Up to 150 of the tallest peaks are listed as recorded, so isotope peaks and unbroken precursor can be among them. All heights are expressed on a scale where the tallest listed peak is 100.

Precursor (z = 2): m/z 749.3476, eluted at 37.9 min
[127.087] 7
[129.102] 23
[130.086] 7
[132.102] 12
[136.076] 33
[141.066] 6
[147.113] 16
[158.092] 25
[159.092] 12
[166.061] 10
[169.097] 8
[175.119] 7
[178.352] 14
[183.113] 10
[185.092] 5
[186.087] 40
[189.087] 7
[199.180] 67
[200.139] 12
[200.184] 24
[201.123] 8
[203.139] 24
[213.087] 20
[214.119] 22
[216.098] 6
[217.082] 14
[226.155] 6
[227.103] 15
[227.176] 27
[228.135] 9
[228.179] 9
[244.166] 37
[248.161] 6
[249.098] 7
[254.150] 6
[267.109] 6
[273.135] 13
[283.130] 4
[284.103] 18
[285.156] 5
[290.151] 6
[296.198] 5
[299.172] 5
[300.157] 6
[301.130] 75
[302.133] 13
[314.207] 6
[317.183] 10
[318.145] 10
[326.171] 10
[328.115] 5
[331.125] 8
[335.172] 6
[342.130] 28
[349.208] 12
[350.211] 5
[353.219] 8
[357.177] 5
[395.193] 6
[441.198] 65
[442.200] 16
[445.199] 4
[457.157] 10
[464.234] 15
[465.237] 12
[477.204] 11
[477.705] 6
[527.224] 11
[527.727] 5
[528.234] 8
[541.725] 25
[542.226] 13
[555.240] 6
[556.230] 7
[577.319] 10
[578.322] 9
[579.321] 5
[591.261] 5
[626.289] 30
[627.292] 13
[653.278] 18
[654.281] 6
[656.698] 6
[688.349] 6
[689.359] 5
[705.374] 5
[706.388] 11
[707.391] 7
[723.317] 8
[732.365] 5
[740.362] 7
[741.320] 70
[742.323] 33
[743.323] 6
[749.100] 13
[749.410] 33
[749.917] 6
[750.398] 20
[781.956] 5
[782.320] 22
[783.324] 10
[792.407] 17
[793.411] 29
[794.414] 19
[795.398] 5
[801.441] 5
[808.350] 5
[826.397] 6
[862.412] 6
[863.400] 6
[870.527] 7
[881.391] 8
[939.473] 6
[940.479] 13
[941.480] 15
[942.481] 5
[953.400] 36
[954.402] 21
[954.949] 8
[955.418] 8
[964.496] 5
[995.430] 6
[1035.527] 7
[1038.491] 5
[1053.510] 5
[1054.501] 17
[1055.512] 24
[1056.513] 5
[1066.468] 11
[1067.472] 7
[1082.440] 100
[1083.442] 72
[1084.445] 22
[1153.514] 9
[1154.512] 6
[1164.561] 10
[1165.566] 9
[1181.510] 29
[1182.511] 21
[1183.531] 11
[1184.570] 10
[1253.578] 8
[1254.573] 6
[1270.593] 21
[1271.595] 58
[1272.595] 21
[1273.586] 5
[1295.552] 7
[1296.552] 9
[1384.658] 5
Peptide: YHPEVDPDEVNAL
ID confidence: 99%
Theoretical neutral mass: 1496.6783 Da; Bonds covered: 9 of 12; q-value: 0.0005; Stretches of unproven order: Y1-H2, P3-E4, P7-D8
Peak identities:
mz,ion
132.102,y1
136.076,imm(Y)
203.139,y2
273.135,a2
285.156,int. VNA
299.172,y3-H2O
300.157,y3-NH3
301.130,b2
302.133,b2 isotope
317.183,y3
326.171,int. PEV
328.115,int. DPD
342.130,int. PDE
441.198,int. PEVD
442.200,int. PEVD isotope
457.157,int. DPDE
477.204,b8++
477.705,b8++ isotope
527.224,b4
541.725,b9++
542.226,b9++ isotope
555.240,int. PDEVN
591.261,b10++
626.289,b5
627.292,b5 isotope
653.278,int. PEVDPD
654.281,int. PEVDPD isotope
741.320,b6
742.323,b6 isotope
743.323,b6 2nd isotope
953.400,b8
954.402,b8 isotope
1082.440,b9
1083.442,b9 isotope
1084.445,b9 2nd isotope
1153.514,a10
1154.512,a10 isotope
1181.510,b10
1182.511,b10 isotope
1295.552,b11
1296.552,b11 isotope

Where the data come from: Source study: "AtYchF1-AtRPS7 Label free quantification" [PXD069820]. Taxon: Arabidopsis thaliana. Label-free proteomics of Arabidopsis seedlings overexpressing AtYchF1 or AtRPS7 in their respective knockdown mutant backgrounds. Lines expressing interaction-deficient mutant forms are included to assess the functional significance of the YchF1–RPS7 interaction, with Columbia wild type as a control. Conditions of this sample: material: whole seedlings; time: 11 days old. Digestion enzyme: trypsin. Spectra were recorded on Orbitrap Fusion Lumos using HCD fragmentation.